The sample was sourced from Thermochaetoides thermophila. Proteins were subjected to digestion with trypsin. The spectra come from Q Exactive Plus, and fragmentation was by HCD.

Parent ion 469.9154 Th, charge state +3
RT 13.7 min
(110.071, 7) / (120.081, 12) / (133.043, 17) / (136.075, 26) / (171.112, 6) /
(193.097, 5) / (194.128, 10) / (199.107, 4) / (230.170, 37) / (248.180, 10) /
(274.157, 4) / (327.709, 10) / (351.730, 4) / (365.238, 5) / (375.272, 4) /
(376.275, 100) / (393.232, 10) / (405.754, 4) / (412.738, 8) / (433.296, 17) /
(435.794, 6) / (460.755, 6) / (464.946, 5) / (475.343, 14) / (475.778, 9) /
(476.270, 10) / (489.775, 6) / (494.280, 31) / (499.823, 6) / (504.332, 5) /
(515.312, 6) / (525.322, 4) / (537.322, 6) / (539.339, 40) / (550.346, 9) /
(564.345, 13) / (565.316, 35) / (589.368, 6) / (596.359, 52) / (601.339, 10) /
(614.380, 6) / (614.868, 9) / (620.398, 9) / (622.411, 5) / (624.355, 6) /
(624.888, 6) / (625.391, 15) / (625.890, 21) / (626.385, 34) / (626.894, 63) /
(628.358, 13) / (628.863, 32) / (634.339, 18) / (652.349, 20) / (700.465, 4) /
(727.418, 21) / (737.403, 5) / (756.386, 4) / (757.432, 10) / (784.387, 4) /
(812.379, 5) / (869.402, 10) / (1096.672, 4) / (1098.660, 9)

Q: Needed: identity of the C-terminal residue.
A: Lysine, i.e. K.

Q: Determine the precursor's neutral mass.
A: That works out to 1406.724 Da: (m/z − 1.00728) × 3.

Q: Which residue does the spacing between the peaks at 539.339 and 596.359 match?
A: Delta = 57.020; match: glycine (G) (residue mass 57.021).

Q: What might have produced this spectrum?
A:
#1 [+229.1629]-YTASC[+57.0215]GYK[+229.1629]	almost certain, 99%

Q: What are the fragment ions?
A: [(133.043, "immonium C(cam)"), (136.075, "immonium Y"), (230.170, "cleaved tag"), (365.238, "a1"), (376.275, "y1"), (393.232, "b1"), (476.270, "b2-H2O"), (494.280, "b2"), (537.322, "a3"), (539.339, "y2"), (565.316, "b3"), (596.359, "y3"), (624.355, "a4"), (634.339, "b4-H2O"), (652.349, "b4"), (756.386, "y4"), (784.387, "a5"), (812.379, "b5"), (869.402, "b6")]

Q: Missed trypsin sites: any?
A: Zero missed sites.

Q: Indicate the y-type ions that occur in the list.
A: y1, y2, y3 and y4.

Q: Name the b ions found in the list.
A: b1, b2, b3, b4, b5 and b6.